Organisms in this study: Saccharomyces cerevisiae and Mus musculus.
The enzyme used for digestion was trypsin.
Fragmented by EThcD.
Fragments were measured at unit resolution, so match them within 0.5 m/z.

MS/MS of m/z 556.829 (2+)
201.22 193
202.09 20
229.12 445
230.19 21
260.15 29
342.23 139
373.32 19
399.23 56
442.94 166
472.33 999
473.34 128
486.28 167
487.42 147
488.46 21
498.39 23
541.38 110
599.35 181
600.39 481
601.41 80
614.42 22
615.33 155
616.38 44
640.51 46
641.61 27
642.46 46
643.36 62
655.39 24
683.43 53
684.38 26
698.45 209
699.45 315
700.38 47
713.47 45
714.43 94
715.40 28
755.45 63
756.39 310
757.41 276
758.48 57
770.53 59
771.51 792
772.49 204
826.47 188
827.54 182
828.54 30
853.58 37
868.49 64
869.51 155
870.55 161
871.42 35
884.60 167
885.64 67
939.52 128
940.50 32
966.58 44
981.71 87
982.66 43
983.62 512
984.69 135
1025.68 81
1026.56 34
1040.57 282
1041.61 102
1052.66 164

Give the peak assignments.
260.15 [y2 +LK], 615.33 [y5 +QQV], 771.51 [y6 +R], 884.60 [y7 +I], 442.94 [y7^2], 599.35 [z5], 755.45 [z6 +R], 868.49 [z7 +I], 229.12 [b2 +NN], 342.23 [b3 +I], 498.39 [b4 +R], 853.58 [b7 +QQV], 966.58 [b8 +L], 643.36 [c5], 870.55 [c7 +QV], 983.62 [c8 +L], 981.71 [y8-17], 201.22 [a2]

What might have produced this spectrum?
NNIRQQVLK
ID confidence: confident, 99%

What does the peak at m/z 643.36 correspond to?
Peak m/z 643.36 -> c5: the first 5 residues (NNIRQ), charge 1+.

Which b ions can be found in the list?
b2, b3, b4, b7 and b8.